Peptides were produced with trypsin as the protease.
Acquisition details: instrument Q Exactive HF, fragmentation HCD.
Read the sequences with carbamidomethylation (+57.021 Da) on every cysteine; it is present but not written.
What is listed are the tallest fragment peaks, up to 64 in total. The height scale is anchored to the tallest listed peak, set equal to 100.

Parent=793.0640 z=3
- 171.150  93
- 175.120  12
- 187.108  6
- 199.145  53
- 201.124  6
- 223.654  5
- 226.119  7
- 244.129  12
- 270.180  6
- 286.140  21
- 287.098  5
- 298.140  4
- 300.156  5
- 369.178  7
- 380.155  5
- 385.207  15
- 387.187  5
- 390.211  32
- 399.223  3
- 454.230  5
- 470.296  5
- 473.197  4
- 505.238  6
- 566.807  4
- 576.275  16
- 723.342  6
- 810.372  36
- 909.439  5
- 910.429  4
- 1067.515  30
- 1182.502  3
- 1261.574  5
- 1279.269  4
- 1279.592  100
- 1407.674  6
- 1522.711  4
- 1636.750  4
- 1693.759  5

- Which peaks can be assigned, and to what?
  175.120 y1 +R; 390.211 y3 +TN; 505.238 y4 +D; 576.275 y5 +A; 723.342 y6 +F; 810.372 y7 +S; 909.439 y8 +V; 1067.515 y10 +GT; 1279.592 y12 +PD; 1407.674 y13 +K; 1522.711 y14 +D; 1636.750 y15 +N; 1693.759 y16 +G; 199.145 b2 +VV; 270.180 b3 +A; 385.207 b4 +D; 1261.574 y12-18; 171.150 a2; 187.108 int. SV; 201.124 int. LS; 244.129 int. DK; 286.140 int. VAD; 287.098 int. GND; 300.156 int. ADL; 387.187 int. ADLS; 399.223 int. VADL

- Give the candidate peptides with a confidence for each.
  VVADLSVGNDKPDGTVSFADTNR, 99%